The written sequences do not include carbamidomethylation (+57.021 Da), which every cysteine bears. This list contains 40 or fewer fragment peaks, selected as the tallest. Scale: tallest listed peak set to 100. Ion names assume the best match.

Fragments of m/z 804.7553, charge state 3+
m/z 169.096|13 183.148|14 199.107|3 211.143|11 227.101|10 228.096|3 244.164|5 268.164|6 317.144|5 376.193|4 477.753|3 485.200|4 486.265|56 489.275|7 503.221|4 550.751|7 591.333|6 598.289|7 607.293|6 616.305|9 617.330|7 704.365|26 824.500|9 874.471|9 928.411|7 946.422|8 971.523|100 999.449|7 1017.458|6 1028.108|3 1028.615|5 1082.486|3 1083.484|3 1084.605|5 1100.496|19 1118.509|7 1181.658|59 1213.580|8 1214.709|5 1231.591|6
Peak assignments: 376.193 -> y_3, 489.275 -> y_4, 617.330 -> y_5, 704.365 -> y_6, 874.471 -> y_8, 971.523 -> y_9, 486.265 -> y_9^2+, 1084.605 -> y_10, 1181.658 -> y_11, 591.333 -> y_11^2+, 317.144 -> b_4, 503.221 -> b_5, 616.305 -> b_6, 946.422 -> b_10, 1017.458 -> b_11, 1118.509 -> b_12, 1231.591 -> b_13, 477.753 -> y_9-NH3^2+, 228.096 -> b_3-H2O, 928.411 -> b_10-H2O, 999.449 -> b_11-H2O, 1100.496 -> b_12-H2O, 1213.580 -> b_13-H2O, 169.096 -> int(PA), 183.148 -> int(LP-CO), 211.143 -> int(LP), 268.164 -> int(PAV)
Best candidate: TSGAWLSDGAATLPLPAVSQLNSR
P(correct): 99%
Mods: none | Formula: C105H170N30O35 | Calculated monoisotopic mass: 2411.2445 Da | Matched intensity: 86% | Bonds covered: 14 of 23 | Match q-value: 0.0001 | Protein: EcsC protein family protein (MSMEG_5048, A0R2B0) | Location: 161-184 | Order not shown by the fragments: T1-A4, S7-A10, A17-V18, N22-R24

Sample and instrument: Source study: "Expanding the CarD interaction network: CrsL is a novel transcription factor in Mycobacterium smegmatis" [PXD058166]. Sample origin: Mycolicibacterium smegmatis. The proteins had been digested by trypsin. Instrument: Orbitrap Fusion Lumos; fragmentation: HCD.